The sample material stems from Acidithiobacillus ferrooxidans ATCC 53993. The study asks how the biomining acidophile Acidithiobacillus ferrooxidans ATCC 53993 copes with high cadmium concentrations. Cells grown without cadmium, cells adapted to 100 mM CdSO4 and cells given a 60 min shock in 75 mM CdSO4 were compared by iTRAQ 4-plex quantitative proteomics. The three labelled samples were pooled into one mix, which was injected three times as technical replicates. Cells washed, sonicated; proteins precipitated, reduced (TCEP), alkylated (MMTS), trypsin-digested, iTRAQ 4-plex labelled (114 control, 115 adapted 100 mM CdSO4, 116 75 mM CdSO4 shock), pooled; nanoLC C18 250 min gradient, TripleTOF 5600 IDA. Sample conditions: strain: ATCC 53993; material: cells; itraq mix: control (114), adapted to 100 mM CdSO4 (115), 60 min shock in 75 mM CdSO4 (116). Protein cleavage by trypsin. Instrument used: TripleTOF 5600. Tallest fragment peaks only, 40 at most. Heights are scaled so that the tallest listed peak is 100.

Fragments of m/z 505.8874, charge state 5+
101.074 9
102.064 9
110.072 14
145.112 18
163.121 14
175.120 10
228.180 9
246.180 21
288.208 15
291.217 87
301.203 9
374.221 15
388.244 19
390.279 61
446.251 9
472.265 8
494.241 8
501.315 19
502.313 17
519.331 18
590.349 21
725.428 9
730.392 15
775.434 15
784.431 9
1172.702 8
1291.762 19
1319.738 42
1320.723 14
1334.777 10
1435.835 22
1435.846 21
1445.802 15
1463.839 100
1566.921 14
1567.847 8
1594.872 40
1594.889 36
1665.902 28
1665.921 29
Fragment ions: y1 +K(+144.10) (291.217), y2 +V (390.279), y3 +E (519.331), b2 +(+144.10)-TQ (374.221), b8 (1334.777), b9 +E (1463.839), b10 +M (1594.889), b11 +A (1665.921), y3-H2O (501.315), a9 (1435.846)
Plausible peptides:
#1 (+144.10)-TQK(+144.10)EVTK(+144.10)SEMAAAQAEVK(+144.10) (highly likely, 90%)
Mods: an iTRAQ 4-plex tag on the N-terminus, an iTRAQ 4-plex tag on K3, an iTRAQ 4-plex tag on K7 and an iTRAQ 4-plex tag on K18; Chemical formula: C97[13C]12H189N27[15N]4O34S; Theoretical neutral mass: 2524.4018 Da; Mass error: -0.5 ppm; Intensity explained: 46%; Measured neutral mass: 2524.401 Da